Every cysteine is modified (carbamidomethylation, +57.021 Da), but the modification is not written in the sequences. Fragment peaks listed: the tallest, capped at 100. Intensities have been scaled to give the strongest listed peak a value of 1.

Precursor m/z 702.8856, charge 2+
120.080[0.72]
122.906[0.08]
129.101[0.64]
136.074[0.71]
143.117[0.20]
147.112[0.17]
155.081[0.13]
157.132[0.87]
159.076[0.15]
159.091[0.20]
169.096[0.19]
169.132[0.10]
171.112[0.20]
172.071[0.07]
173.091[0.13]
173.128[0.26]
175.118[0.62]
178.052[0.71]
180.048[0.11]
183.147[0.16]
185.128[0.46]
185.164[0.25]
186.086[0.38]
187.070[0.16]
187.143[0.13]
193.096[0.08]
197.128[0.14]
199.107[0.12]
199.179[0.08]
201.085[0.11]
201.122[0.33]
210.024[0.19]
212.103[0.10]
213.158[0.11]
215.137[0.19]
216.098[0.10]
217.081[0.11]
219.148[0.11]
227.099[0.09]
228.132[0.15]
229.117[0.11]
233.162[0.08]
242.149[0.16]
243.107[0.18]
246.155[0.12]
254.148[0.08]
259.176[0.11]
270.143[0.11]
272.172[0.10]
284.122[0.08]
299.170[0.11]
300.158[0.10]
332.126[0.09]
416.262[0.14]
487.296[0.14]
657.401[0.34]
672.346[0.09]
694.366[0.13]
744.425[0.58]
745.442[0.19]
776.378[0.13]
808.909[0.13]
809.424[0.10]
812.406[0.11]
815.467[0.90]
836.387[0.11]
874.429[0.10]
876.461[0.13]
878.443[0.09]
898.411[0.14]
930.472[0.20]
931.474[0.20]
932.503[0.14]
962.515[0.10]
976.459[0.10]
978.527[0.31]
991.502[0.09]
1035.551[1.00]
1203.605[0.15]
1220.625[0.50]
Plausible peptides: {"AIGQGYASGLAGIAR": "99%"}
Modified residues: none
Elemental formula: C61H101N19O19
Error: +3.2 ppm
Intensity explained: 48%
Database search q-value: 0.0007
Residues the ladder does not order: A1-I2, G9-L10, G12-I13
Matched peaks: 136.074 imm(Y) | 143.117 internal-IG-CO | 157.132 a_2+ | 159.076 internal-AS | 171.112 internal-IG | 175.118 y_1+ | 185.128 b_2+ | 186.086 internal-GQ | 216.098 internal-ASG | 242.149 b_3+ | 243.107 internal-GQG | 246.155 y_2+ | 299.170 internal-IGQ | 416.262 y_4+ | 487.296 y_5+ | 657.401 y_7+ | 694.366 precursor-NH3++ | 744.425 y_8+ | 815.467 y_9+ | 978.527 y_10+ | 1035.551 y_11+ | 1203.605 y_13-NH3+ | 1220.625 y_13+

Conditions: Experimental condition: material: tomb wall material. For digestion, trypsin was used. Source instrument: Orbitrap Exploris 480.